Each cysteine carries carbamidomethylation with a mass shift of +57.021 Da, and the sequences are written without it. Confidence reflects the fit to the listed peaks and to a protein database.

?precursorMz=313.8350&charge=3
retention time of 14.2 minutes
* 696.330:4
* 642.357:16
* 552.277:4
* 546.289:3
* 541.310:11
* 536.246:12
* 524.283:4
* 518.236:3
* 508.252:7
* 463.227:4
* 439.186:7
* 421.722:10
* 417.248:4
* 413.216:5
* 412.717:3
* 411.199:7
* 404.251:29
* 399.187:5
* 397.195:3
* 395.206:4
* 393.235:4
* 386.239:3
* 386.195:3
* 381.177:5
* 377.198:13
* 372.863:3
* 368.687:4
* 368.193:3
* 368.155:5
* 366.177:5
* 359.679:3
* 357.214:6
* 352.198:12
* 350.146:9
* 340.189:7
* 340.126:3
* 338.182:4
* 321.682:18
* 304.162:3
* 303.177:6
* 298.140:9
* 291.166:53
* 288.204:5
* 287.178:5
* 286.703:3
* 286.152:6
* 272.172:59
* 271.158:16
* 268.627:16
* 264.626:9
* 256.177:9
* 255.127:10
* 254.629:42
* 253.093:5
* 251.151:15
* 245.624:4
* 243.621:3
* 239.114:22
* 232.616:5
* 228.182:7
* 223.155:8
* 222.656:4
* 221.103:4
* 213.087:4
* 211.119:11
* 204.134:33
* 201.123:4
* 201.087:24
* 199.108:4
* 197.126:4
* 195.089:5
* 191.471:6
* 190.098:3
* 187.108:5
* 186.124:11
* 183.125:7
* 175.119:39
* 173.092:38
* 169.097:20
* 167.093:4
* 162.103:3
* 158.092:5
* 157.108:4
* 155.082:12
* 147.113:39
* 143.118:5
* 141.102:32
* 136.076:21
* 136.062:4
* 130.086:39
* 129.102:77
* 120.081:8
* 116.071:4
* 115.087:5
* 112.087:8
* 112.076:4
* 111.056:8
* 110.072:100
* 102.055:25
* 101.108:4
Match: PAETHLSGK
Estimated confidence: high
PTMs: none
Chemical formula: C40H66N12O14
Precursor mass error: +1.1 ppm
Cleavages seen: 8 of 8
Protein: DDRGK domain-containing protein 1 (DDRGK1, Q96HY6)
Organism: Homo sapiens
Precursor neutral mass: 938.483 Da
Peak identities: 101.108 = imm(K), 102.055 = imm(E), 110.072 = imm(H), 129.102 = y1-H2O, 130.086 = y1-NH3, 141.102 = a2, 147.113 = y1, 169.097 = b2, 173.092 = internal AE-CO, 186.124 = y2-H2O, 187.108 = y2-NH3, 201.087 = internal AE, 201.123 = internal LS, 204.134 = y2, 211.119 = internal TH-CO, 221.103 = internal TH-H2O, 223.155 = internal HL-CO, 239.114 = internal TH, 251.151 = internal HL, 268.627 = b5^2+, 271.158 = y5^2+, 291.166 = y3, 298.140 = b3, 321.682 = y6^2+, 338.182 = internal HLS, 350.146 = internal ETH-H2O, 352.198 = internal THL, 359.679 = b7-H2O^2+, 368.155 = internal ETH, 368.687 = b7^2+, 377.198 = y7-H2O^2+, 381.177 = b4-H2O, 386.239 = y4-H2O, 395.206 = internal HLSG, 397.195 = b8^2+, 399.187 = b4, 404.251 = y4, 412.717 = y8-H2O^2+, 421.722 = y8^2+, 508.252 = a5, 518.236 = b5-H2O, 524.283 = y5-NH3, 536.246 = b5, 541.310 = y5, 642.357 = y6

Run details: The biological material was derived from Homo sapiens. The sample: material: colorectal tissue, microdissected cells (FFPE); clinical group: adenoma. The peptides come from proteins digested with trypsin. Fragmentation type: HCD.